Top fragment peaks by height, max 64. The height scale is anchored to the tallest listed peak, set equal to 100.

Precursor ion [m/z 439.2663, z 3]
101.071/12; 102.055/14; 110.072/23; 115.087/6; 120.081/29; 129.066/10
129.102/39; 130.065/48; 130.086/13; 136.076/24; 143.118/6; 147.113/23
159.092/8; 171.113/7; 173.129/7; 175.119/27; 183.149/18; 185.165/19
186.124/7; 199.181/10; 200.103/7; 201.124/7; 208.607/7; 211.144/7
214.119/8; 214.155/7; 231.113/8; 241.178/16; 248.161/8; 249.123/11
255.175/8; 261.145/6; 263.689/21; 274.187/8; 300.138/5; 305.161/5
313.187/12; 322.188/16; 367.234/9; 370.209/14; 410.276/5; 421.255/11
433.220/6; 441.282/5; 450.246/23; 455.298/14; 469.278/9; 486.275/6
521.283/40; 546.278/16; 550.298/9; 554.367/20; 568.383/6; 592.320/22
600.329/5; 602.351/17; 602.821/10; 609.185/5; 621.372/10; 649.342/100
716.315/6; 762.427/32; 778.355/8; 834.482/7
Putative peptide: IKNVVLGAAQFR, almost certain
Precursor error: -0.1 ppm
Explained intensity: 40%
Bond coverage: 8 of 11
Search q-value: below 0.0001
Protein: DENN domain-containing protein Crag (Crag, Q9W3D3)
Residues: 873-884
Protein's organism: Drosophila melanogaster
Assigned peaks:
175.119 y1
322.188 y2
450.246 y3
521.283 y4
261.145 y4^2
592.320 y5
649.342 y6
762.427 y7
455.298 b4
554.367 b5
305.161 y2-17
433.220 y3-17
200.103 internal GAA
313.187 internal NVV
441.282 internal KNVV
101.071 imm(Q)
120.081 imm(F)

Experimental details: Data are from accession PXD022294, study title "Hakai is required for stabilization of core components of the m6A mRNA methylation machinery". Derived from Drosophila melanogaster. Conditions of this sample: strain: S2R+; material: cells; genotype: control knockdown (lacZ dsRNA). Enzyme used for proteolysis: trypsin. Mass spectrometer: Q Exactive Plus. Fragmentation method: HCD.